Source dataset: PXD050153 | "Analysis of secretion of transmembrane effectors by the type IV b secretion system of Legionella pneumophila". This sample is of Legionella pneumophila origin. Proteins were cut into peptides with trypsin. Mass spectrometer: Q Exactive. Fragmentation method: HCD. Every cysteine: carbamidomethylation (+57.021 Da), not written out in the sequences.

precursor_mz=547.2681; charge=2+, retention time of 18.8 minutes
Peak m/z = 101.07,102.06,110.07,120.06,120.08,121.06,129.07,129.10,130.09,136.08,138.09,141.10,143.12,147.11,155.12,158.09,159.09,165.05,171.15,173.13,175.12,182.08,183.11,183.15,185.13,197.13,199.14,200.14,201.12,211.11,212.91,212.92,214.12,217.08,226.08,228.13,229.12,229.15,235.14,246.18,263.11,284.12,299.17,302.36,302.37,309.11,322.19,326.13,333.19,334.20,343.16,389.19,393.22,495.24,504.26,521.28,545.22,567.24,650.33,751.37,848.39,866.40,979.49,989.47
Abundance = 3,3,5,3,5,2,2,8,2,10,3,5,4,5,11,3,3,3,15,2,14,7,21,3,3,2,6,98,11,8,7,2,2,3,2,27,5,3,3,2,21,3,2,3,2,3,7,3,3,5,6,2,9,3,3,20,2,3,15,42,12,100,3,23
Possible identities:
#1 NLDTEQAFR, 99%
Modified residues: none; Calculated mass: 1092.5200 Da; Error: +1.5 ppm; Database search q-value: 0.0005; Precursor neutral mass: 1092.522 Da; Termini: one end was not made by the enzyme; Order taken from the database: none
Interpreted peaks: imm. Q at 101.07; imm. E at 102.06; imm. F at 120.08; y(1)-NH3+ at 158.09; y(1)+ at 175.12; a(2)+ at 200.14; int(LD-CO) at 201.12; b(2)-NH3+ at 211.11; int(DT) at 217.08; b(2)+ at 228.13; int(LD) at 229.12; y(2)+ at 322.19; b(3)-NH3+ at 326.13; b(3)+ at 343.16; y(3)+ at 393.22; y(4)-NH3+ at 504.26; y(4)+ at 521.28; y(5)+ at 650.33; y(6)+ at 751.37; y(7)-H2O+ at 848.39; y(7)+ at 866.40; y(8)+ at 979.49